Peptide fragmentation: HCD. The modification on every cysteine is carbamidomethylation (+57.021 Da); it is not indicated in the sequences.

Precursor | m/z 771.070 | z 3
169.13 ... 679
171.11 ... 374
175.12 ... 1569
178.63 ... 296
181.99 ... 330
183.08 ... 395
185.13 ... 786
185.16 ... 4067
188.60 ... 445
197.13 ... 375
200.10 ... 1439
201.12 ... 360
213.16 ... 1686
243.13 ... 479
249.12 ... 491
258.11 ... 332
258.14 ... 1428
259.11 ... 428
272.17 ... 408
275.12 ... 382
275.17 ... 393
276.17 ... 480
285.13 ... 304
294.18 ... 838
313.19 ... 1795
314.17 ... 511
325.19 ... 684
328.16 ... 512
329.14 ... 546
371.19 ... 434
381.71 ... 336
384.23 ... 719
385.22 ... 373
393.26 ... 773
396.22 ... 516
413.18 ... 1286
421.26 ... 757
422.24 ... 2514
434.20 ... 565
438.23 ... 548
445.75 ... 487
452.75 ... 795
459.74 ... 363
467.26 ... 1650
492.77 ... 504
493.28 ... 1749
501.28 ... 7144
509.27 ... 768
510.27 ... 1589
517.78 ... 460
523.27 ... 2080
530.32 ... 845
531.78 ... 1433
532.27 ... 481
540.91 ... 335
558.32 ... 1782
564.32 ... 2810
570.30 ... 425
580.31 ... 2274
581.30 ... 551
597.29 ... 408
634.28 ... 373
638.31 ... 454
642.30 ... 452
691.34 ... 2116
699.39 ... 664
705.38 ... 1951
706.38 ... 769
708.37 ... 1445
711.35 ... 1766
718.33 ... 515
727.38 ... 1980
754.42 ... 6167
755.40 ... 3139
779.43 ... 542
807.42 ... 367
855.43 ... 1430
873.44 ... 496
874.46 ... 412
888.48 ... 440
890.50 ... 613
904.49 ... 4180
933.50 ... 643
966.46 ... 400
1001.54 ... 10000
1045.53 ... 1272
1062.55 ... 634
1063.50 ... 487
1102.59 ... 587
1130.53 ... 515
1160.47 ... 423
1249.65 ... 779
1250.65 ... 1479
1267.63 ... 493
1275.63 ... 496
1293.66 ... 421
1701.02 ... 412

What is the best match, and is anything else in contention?
VLAHHFGK[+43.0058]EFTPPVQAAYQK
Est. probability: 0.98

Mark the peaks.
  169.13 internal-PV-CO
  185.13 internal-LA
  185.16 a2
  197.13 internal-PV
  200.10 internal-QA
  213.16 b2
  249.12 internal-FT
  258.14 y2-NH3
  275.12 internal-HH
  275.17 y2
  285.13 internal-HF
  294.18 internal-PPV
  325.19 internal-PVQ
  381.71 b7²⁺
  393.26 a4
  396.22 internal-PVQA
  421.26 b4
  422.24 internal-PPVQ
  434.20 internal-QAAY
  438.23 y3
  452.75 y8²⁺
  467.26 b8²⁺
  492.77 y9-NH3²⁺
  493.28 internal-PPVQA
  501.28 y9²⁺
  509.27 y4
  523.27 b9-NH3²⁺
  530.32 a5
  531.78 b9²⁺
  558.32 b5
  564.32 internal-PPVQAA
  580.31 y5
  691.34 y6-NH3
  705.38 b6
  708.37 y6
  904.49 y8
  933.50 b8
  1001.54 y9
  1045.53 b9-NH3
  1062.55 b9
  1102.59 y10
  1249.65 y11

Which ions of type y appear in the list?
y2, y3, y4, y5, y6, y8, y9, y10 and y11.

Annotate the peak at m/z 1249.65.
At m/z 1249.65 the ion is y11, which denotes the last 11 residues (FTPPVQAAYQK), charge 1+.

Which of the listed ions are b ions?
b2, b4, b5, b6, b7, b8 and b9.

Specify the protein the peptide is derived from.
Hemoglobin subunit beta (HBB, P68871), residues 114 to 133.